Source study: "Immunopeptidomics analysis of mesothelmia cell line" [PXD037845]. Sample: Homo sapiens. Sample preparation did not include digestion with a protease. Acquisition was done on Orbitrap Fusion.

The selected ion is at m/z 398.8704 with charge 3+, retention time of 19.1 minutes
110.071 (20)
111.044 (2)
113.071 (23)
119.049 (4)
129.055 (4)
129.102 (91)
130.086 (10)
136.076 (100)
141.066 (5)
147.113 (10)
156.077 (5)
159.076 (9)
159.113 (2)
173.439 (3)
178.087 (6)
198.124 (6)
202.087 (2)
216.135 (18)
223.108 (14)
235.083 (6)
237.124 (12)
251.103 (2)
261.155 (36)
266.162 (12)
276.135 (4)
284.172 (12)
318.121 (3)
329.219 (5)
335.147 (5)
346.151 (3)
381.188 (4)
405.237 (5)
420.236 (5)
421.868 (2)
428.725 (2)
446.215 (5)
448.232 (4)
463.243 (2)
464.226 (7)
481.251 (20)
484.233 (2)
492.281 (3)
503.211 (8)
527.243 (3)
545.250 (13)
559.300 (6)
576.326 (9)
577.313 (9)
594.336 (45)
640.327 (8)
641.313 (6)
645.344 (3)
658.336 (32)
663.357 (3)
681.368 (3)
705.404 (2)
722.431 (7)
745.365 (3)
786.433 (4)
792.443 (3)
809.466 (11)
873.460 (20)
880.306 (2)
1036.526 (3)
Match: GTYSKIM[+15.9949]NHK
Assignment confidence: firm
PTMs: oxidation on M7 | Chemical formula: C51H83N15O16S | Intensity explained: 64% | Bonds covered: 7 of 9 | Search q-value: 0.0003 | Protein's organism: Homo sapiens | Neutral mass: 1193.589 Da
Annotated peaks:
mz,ion
110.07,imm(H)
129.10,y1-H2O
130.09,y1-NH3
136.08,imm(Y)
141.07,b2-H2O
147.11,y1
159.08,b2
266.16,y2-H2O
284.17,y2
329.22,int SKI
381.19,y3-NH3
428.73,y7-NH3(2+)
481.25,y4-CH4SO
492.28,int YSKI
527.24,y4-H2O
545.25,y4
594.34,y5-CH4SO
641.31,y5-NH3
658.34,y5
722.43,y6-CH4SO
786.43,y6
809.47,y7-CH4SO
873.46,y7
1036.53,y8